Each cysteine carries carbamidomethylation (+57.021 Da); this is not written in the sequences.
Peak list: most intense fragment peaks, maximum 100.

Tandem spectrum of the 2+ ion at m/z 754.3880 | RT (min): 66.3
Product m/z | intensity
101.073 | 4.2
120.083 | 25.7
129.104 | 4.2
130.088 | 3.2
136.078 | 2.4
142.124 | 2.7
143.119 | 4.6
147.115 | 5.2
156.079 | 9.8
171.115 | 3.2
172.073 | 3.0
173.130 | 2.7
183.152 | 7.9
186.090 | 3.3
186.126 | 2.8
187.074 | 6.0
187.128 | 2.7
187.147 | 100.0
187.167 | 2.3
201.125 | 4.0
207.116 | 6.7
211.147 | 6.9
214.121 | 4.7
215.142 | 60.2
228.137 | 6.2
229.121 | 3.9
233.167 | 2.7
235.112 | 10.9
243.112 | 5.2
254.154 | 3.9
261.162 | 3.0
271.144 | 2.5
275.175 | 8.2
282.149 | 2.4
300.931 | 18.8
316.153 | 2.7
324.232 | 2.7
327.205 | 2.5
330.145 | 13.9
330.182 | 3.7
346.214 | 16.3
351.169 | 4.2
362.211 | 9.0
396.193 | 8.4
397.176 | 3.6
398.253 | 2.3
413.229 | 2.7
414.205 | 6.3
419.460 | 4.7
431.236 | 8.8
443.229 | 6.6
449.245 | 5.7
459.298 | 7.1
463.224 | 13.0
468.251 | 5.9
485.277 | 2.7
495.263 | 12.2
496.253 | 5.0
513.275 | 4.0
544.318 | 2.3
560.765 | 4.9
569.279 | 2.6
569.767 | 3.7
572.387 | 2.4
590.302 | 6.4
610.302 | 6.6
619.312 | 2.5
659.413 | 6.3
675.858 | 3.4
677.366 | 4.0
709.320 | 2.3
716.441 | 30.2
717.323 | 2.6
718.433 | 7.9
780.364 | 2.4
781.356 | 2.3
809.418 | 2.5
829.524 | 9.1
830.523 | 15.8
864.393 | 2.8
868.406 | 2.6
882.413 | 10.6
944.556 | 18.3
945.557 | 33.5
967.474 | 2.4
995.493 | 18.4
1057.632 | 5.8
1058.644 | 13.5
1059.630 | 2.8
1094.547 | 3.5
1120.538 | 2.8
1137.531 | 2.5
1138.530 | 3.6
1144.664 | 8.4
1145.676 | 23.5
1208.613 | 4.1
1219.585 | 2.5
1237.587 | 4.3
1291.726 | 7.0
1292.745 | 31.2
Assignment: EGLNVLEYFISSH
Estimated confidence: 99%
Modified residues: none
Molecular formula: C69H102N16O22
Mass error: +17.2 ppm
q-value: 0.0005
Source protein: DNA-directed RNA polymerase subunit beta' (rpoC, P77839)
Organism: Brochothrix thermosphacta
Peptide ends: one end was not made by the enzyme
Peak annotations: {"immonium F": 120.08, "y8+": 995.49, "y3+": 330.15, "b5-H2O+": 495.26, "y7+": 882.41, "y1+": 156.08, "b4-H2O+": 396.19, "y4+": 443.23, "y5+": 590.30, "b4+": 414.21, "b2+": 187.07, "y2+": 243.11, "b5-NH3+": 496.25, "y10+": 1208.61, "b5+": 513.28, "b4-NH3+": 397.18, "y7-H2O+": 864.39, "a5+": 485.28, "b3-H2O+": 282.15, "immonium Y": 136.08}

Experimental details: Recorded for this sample: material: bacterial cells; medium: meat simulation medium; time: exponential growth phase. The sample was digested using trypsin. The spectra come from Q Exactive HF-X, and fragmentation was by HCD.